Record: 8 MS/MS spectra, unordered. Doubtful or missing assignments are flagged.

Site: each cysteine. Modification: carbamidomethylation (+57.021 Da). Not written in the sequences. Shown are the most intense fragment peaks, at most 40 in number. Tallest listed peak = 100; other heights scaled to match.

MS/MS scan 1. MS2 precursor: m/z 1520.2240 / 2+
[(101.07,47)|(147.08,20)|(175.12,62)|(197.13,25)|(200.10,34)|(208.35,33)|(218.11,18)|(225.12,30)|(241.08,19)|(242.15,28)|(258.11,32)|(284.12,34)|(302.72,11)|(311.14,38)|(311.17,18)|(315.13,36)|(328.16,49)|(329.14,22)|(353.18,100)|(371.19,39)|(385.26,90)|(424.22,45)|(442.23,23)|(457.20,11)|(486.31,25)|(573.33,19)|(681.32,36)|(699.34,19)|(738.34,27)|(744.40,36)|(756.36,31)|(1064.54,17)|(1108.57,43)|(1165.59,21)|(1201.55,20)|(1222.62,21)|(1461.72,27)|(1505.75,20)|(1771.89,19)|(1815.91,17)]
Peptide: EIQAQEGISGLPVNPWGGPPTS[Phospho]GNSTPLR
Confidence: 0.65
Lower-ranked matches: EIQAQEGISGLPVNPWGGPPT[Phospho]SGNSTPLR [0.25]
Source protein: RNA binding protein Jsn1 (NCU06199, Q7SBC4)
Protein positions: 81-109
Taxon: Neurospora crassa
Observed mass: 3038.433 Da
Explained peaks (best match): [(353.18, "b3-H2O"), (385.26, "y3"), (175.12, "y1"), (328.16, "int. QAQ"), (101.07, "immonium Q"), (424.22, "b4-H2O"), (1108.57, "b11-H2O"), (371.19, "b3"), (311.14, "int. AQE-H2O"), (744.40, "y7"), (681.32, "b6-H2O"), (315.13, "int. QEG"), (200.10, "int. QA"), (258.11, "int. QE"), (756.36, "b7"), (225.12, "b2-H2O"), (242.15, "int. IQ"), (738.34, "b7-H2O"), (197.13, "int. PV"), (486.31, "y4"), (442.23, "b4"), (329.14, "int. AQE"), (1222.62, "y13-H3PO4"), (1165.59, "y12-H3PO4"), (1505.75, "y15-H3PO4"), (699.34, "b6"), (573.33, "y5"), (311.17, "int. PVN"), (1815.91, "b18-H2O"), (457.20, "int. QAQE")]

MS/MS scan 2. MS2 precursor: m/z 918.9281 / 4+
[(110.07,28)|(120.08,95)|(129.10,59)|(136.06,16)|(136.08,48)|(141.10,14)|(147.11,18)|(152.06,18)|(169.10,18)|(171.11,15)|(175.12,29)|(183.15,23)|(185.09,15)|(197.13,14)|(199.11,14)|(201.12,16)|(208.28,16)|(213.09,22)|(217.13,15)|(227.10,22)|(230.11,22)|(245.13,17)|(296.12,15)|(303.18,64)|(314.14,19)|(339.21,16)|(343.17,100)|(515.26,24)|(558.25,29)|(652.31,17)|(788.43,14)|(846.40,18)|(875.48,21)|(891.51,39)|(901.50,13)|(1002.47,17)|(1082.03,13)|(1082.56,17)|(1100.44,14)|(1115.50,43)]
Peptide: RLS[Phospho]GEGEGYAPDTPPPGLASPAPFIPGDGHHPDQR
Confidence: 0.85
Mods: phosphorylation on S3
Calculated monoisotopic mass: 3671.6794 Da
Backbone bonds with an ion: 8 of 34
Source protein: C2H2-type domain-containing protein (NCU00694, Q7SHW0)
Protein positions: 83-117
Taxon: Neurospora crassa
Observed mass: 3671.683 Da
Explained peaks: [(120.08, "immonium F"), (303.18, "y2"), (136.08, "immonium Y"), (1115.50, "y10"), (175.12, "y1"), (558.25, "y10 2+"), (110.07, "immonium H"), (515.26, "y4"), (213.09, "int. PD"), (314.14, "int. PDT"), (846.40, "y7"), (169.10, "int. AP"), (1002.47, "b10-H3PO4"), (652.31, "y5"), (245.13, "int. PF"), (339.21, "b3-H3PO4"), (171.11, "int. GL"), (185.09, "int. SP"), (217.13, "int. PF-CO"), (296.12, "int. PDT-H2O"), (1100.44, "b10"), (199.11, "int. TP"), (141.10, "int. AP-CO"), (1082.03, "y21 2+")]

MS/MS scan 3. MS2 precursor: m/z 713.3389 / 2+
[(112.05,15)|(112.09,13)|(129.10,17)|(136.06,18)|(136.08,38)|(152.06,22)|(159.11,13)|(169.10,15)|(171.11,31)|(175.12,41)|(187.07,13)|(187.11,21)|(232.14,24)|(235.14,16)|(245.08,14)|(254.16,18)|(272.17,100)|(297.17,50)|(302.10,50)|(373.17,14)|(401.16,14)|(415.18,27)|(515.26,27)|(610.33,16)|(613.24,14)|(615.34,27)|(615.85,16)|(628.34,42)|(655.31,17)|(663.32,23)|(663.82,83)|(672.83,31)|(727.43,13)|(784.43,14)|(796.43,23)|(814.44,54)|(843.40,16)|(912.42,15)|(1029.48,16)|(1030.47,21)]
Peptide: IGEDVSVISSS[Phospho]PR
Confidence: 0.75
Lower-ranked matches: IGEDVSVIS[Phospho]SSPR [0.10]
Source protein: Spindle poison sensitivity protein Scp3 (NCU05007, Q7RWD0)
Protein positions: 511-523
Taxon: Neurospora crassa
Observed mass: 1424.663 Da
Explained peaks (best match): [(272.17, "y2"), (814.44, "y8-H3PO4"), (302.10, "int. GED"), (628.34, "y6-H3PO4"), (175.12, "y1"), (171.11, "b2"), (415.18, "b4"), (515.26, "y5-H3PO4"), (254.16, "y2-H2O"), (912.42, "y8"), (613.24, "y5"), (401.16, "int. GEDV"), (112.09, "immonium R-NH3")]

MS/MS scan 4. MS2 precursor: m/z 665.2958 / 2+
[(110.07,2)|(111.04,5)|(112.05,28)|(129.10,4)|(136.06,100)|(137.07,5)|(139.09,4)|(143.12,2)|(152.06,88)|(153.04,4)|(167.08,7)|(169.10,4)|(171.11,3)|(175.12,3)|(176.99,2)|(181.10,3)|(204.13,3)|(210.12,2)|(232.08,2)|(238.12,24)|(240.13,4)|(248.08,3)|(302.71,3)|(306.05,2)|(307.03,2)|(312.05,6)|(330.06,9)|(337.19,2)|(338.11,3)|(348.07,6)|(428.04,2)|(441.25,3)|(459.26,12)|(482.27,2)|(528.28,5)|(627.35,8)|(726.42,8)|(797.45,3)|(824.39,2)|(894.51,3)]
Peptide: VAS[Phospho]PAVVS[Phospho]PGTGK
Confidence: 0.99
Mods: phosphorylation on S3 and phosphorylation on S8
Calculated monoisotopic mass: 1328.5778 Da
Backbone bonds with an ion: 5 of 12
Source protein: Uncharacterized protein (NCU07192, Q1K5V2)
Protein positions: 818-830
Taxon: Neurospora crassa
Observed mass: 1328.577 Da
Explained peaks: [(459.26, "y5"), (726.42, "y8-H3PO4"), (627.35, "y7-H3PO4"), (528.28, "y6-H3PO4"), (129.10, "y1-H2O"), (240.13, "b3-H3PO4"), (171.11, "b2"), (797.45, "y9-H3PO4"), (204.13, "y2"), (338.11, "b3"), (894.51, "y10-H3PO4"), (441.25, "y5-H2O"), (337.19, "b4-H3PO4"), (143.12, "a2"), (824.39, "y8")]

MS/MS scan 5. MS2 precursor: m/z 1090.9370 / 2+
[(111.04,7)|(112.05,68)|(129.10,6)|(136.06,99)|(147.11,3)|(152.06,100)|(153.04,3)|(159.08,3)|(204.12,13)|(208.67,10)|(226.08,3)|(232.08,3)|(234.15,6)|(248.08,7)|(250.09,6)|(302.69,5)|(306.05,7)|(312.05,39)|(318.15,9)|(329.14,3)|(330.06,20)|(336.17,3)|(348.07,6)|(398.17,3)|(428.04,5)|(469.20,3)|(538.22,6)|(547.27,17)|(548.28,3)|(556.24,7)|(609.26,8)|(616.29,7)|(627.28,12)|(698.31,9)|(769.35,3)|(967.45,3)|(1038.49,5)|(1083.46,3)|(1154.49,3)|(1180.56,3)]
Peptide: ASS[Phospho]TTGSAAAAAAGGGPTS[Phospho]PSESK
Confidence: 0.30
Lower-ranked matches: ASST[Phospho]TGSAAAAAAGGGPTS[Phospho]PSESK [0.20]; ASSTT[Phospho]GSAAAAAAGGGPTS[Phospho]PSESK [0.15]; ASSTTGS[Phospho]AAAAAAGGGPTS[Phospho]PSESK [0.15]
Observed mass: 2179.859 Da
Explained peaks (best match): [(547.27, "y5"), (616.29, "y6-H3PO4"), (129.10, "y1-H2O"), (234.15, "y2"), (147.11, "y1"), (329.14, "b4-H3PO4"), (159.08, "b2")]

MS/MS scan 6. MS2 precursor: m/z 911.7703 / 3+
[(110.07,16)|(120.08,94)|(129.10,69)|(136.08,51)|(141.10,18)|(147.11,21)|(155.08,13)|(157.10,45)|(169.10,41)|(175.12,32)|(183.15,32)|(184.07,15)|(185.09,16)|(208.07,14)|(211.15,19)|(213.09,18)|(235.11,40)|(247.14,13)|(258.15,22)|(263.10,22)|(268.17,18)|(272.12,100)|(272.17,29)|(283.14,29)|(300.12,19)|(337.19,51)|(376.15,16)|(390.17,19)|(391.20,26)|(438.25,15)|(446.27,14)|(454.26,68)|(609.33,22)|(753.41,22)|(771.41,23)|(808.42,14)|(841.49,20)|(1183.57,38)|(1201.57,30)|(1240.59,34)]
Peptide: FSPSPTATPIPAVSVPDSMPFAPS[Phospho]PR
Confidence: 0.25
Lower-ranked matches: FSPSPTATPIPAVS[Phospho]VPDSMPFAPSPR [0.20]; FSPSPTATPIPAVSVPDS[Phospho]MPFAPSPR [0.20]; FSPS[Phospho]PTATPIPAVSVPDSMPFAPSPR [0.10]
Observed mass: 2732.289 Da
Explained peaks (best match): [(272.12, "int. SPS"), (120.08, "immonium F"), (235.11, "b2"), (1183.57, "y11-H3PO4"), (175.12, "y1"), (1201.57, "y23 2+"), (272.17, "y2"), (753.41, "y7-H3PO4"), (258.15, "int. AVS"), (300.12, "int. PDS"), (268.17, "int. PAV"), (438.25, "y4-H3PO4")]

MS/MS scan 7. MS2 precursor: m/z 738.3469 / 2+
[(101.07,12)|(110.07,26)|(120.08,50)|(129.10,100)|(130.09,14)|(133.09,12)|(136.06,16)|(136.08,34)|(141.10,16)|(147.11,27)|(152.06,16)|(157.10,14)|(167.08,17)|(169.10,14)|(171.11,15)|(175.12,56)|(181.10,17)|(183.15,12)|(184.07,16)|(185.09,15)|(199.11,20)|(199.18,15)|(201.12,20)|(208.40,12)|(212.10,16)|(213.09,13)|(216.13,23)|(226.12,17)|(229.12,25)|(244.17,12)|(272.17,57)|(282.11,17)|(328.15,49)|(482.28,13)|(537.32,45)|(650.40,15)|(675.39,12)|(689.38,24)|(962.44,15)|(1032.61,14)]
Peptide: AGSPDIT[Phospho]GSKPHTK
Confidence: 0.25
Lower-ranked matches: AGS[Phospho]PDITGSKPHTK [0.20]; AGSPDITGS[Phospho]KPHTK [0.10]
Observed mass: 1474.679 Da
Explained peaks (best match): [(129.10, "y1-H2O"), (147.11, "y1"), (110.07, "immonium H"), (130.09, "y1-NH3"), (482.28, "y4"), (101.07, "a2")]

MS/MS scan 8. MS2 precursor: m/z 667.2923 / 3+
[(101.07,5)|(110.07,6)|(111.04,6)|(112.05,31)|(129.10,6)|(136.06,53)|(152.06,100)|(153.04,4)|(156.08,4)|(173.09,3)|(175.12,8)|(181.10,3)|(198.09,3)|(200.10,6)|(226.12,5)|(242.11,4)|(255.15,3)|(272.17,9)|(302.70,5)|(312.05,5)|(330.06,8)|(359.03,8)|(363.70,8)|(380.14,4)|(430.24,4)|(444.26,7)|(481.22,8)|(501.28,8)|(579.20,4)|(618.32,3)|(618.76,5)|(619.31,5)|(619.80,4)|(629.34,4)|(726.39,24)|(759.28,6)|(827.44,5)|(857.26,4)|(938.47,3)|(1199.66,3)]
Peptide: S[Phospho]REGS[Phospho]PTVAQTPQAGTPR
Confidence: 0.80
Observed mass: 1998.855 Da
Explained peaks: [(726.39, "y7"), (272.17, "y2"), (501.28, "y5"), (363.70, "y7 2+"), (175.12, "y1"), (827.44, "y8"), (101.07, "immonium Q"), (629.34, "y6"), (857.26, "b7-H2O"), (430.24, "y4"), (579.20, "b5-H3PO4"), (255.15, "y2-NH3"), (938.47, "y9-NH3")]

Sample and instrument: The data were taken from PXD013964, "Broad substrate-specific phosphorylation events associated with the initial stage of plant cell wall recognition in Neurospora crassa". Material from Neurospora crassa was analysed. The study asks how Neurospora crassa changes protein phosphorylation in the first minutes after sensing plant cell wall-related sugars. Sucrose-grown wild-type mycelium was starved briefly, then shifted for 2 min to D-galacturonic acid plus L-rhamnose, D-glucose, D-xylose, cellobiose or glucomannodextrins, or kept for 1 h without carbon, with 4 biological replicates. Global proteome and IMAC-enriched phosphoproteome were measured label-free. Proteolysis: trypsin. The mass spectrometer used for acquisition was Q Exactive.